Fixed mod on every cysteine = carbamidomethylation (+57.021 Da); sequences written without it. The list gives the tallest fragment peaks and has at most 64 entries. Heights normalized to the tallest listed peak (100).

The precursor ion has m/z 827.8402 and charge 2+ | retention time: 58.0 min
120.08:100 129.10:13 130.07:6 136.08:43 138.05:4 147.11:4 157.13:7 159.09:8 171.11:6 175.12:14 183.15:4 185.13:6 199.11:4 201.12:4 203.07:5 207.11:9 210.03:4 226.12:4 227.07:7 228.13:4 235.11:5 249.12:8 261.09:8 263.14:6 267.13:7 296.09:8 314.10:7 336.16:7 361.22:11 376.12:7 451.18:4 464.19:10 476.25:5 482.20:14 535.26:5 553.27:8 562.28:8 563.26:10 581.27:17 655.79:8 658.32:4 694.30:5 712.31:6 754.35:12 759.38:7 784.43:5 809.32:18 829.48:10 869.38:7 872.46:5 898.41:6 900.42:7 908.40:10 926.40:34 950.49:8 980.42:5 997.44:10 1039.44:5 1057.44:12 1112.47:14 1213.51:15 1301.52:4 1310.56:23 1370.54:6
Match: EQSHVMDVMEDSFT
Probability correct: 99%
PTMs: none; Mass error: +0.5 ppm; Matched intensity: 49%; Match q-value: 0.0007; Neutral mass: 1653.666 Da; Cleavage: one end was not made by the enzyme; Order not shown by the fragments: E1-H4, D7-V8, E10-D11, F13-T14
Peak assignments: 120.08: imm F; 203.07: internal-DS; 207.11: internal-SF-CO; 235.11: internal-SF; 249.12: y2-H2O; 261.09: internal-ME; 267.13: y2; 336.16: y3-H2O; 376.12: internal-MED; 451.18: y4-H2O; 464.19: b4-H2O; 482.20: b4; 553.27: a5; 563.26: b5-H2O; 581.27: b5; 694.30: b6-H2O; 712.31: b6; 809.32: b7-H2O; 898.41: a8; 908.40: b8-H2O; 926.40: b8; 1039.44: b9-H2O; 1057.44: b9; 1301.52: b11; 1370.54: b12-H2O

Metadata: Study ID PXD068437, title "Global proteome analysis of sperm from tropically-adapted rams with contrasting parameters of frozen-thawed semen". Derived from Ovis aries. Washed sperm lysed in urea buffer, acetone-precipitated, reduced with DTT, alkylated with iodoacetamide, trypsin digested, C18 desalted; nano-UHPLC C18 with 170 min gradient, Q Exactive Plus, positive-mode DDA top-20 HCD, technical duplicates. The sample: strain: hair sheep. Proteins were digested with trypsin. Acquired on Q Exactive Plus.